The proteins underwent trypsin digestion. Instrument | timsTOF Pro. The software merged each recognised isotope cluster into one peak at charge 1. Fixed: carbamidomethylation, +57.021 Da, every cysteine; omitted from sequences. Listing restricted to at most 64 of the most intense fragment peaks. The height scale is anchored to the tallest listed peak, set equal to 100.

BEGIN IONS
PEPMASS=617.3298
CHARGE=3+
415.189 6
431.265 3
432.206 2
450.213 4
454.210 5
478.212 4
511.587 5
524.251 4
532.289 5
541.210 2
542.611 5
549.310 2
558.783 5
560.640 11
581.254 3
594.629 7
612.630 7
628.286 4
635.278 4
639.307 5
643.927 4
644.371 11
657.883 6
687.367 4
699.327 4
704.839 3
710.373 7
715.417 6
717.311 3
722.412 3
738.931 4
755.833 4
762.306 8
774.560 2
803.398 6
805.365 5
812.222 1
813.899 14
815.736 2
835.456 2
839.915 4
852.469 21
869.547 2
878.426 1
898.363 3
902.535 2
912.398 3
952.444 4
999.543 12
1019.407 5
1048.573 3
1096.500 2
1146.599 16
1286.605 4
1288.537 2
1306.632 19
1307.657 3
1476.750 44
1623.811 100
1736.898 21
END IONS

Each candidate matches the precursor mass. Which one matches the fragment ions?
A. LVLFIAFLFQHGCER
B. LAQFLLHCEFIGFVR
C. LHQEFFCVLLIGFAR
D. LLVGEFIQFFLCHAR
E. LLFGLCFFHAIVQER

Which one? E, LLFGLCFFHAIVQER.

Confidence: confident
Peaks accounted for:
  644.37 y5
  715.42 y6
  852.47 y7
  999.54 y8
  1146.60 y9
  1306.63 y10
  710.37 y11(2+)
  1476.75 y12
  1623.81 y13
  1736.90 y14
  431.27 b4
  415.19 y3-NH3
  835.46 y7-NH3
  803.40 y13-H2O(2+)
  432.21 internal FFH
  478.21 internal FGLC